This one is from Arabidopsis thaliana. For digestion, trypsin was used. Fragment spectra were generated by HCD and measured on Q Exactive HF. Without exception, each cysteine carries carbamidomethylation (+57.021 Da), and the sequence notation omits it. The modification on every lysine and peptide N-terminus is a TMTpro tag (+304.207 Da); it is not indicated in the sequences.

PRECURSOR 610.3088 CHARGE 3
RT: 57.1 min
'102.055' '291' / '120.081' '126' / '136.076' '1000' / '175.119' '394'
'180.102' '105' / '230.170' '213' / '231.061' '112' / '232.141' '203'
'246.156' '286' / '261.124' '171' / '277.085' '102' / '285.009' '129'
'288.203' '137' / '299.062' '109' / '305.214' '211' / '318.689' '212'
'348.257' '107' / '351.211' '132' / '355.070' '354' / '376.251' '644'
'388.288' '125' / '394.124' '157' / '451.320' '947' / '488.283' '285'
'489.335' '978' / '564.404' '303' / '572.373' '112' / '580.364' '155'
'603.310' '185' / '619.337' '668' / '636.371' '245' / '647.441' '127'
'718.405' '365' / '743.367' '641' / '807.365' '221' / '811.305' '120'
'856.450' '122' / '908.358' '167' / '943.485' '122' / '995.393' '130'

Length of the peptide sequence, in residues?
The peptide has 14 residues.

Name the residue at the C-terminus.
R = arginine.

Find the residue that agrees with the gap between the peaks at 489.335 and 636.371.
The gap comes to 147.036. The residue that fits is methionine (M) with oxidation, residue mass 147.035.

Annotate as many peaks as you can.
175.119: y1
246.156: y2
488.283: y4
603.310: y5
807.365: y7
376.251: b1
489.335: b2
636.371: b3
743.367: y7-64
856.450: y8-64
943.485: y9-64
572.373: b3-64
348.257: a1
102.055: immonium E
305.214: tag ion

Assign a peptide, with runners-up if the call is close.
AIM(ox)EGSLGM(ox)DLEAR (99%)

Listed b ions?
b1, b2 and b3.

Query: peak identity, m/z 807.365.
At m/z 807.365 the ion is y7, which denotes the last 7 residues (GMDLEAR), charge 1+.

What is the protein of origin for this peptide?
Aldehyde dehydrogenase family 3 member F1 (ALDH3F1, Q70E96), residues 439 to 452; number of other genes with the same peptide: 2.